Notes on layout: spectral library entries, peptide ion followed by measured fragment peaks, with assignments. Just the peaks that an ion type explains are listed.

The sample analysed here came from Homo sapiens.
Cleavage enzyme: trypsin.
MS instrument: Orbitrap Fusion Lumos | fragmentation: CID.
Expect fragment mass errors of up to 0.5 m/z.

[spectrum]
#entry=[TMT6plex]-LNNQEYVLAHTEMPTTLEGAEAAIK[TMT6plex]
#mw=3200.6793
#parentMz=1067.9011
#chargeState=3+
Product m/z;I(rel);Annotation
1791.81;0.102;y15 13C
1790.85;0.090;y15
1773.87;0.099;y15-NH3
1772.82;0.068;b13
1689.82;0.084;y14
1561.79;0.190;y13 13C
1560.77;0.168;y13
1430.75;0.784;y12 13C
1429.78;0.818;y12
1411.73;0.083;b10
1357.50;0.245;b23++
1322.06;0.224;b22++
1286.59;0.291;b21++
1275.67;0.304;b9 13C
1274.70;0.391;b9
1231.65;0.079;y10
1222.02;0.232;b20++
1204.59;0.115;b8 13C
1203.59;0.197;b8
1186.31;0.130;b19++
1157.49;0.109;b18++
1148.75;0.076;b18-H2O++
1131.64;0.067;y9 13C
1130.69;0.106;y9
1091.53;0.100;b7 13C
1090.53;0.182;b7
1047.68;0.055;y18-H2O++
1017.53;0.229;y8
992.46;0.061;b6 13C
991.45;0.141;b6
964.78;0.195;y16++
955.58;0.109;y16-H2O++
889.50;0.144;y7 13C
888.47;0.382;y7
887.22;1.000;b13++
828.46;0.110;b5
821.70;0.779;b12++
760.51;0.102;y5
757.13;0.242;b11++
706.57;0.176;b10++ or y12-H2O++
631.50;0.127;y4
560.37;0.077;y3
489.40;0.081;y2
376.28;0.134;y1
Estimated probability: 0.99

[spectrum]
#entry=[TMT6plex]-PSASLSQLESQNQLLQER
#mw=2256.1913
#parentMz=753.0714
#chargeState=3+
Product m/z;I(rel);Annotation
1244.50;0.085;y10
1142.56;0.263;b9
1115.58;0.091;y9
1042.10;0.192;b17++
1028.59;0.070;y8
1013.51;0.108;b8
977.47;0.110;b16++
913.57;0.434;b15++
904.59;0.092;b15-H2O++
900.49;0.369;y7 or b7
857.04;1.000;b14++
848.05;0.286;b14-H2O++
800.53;0.317;b13++
786.50;0.181;y6
772.29;0.070;b6
769.41;0.092;y6-NH3
736.34;0.229;b12++
727.50;0.064;b12-H2O++
685.27;0.128;b5
658.34;0.193;y5
615.36;0.092;b10++
572.34;0.068;b4
571.72;0.138;b9++
558.28;0.125;y9++
545.31;0.333;y4
432.23;0.398;y3
304.13;0.121;y2
Estimated probability: 0.99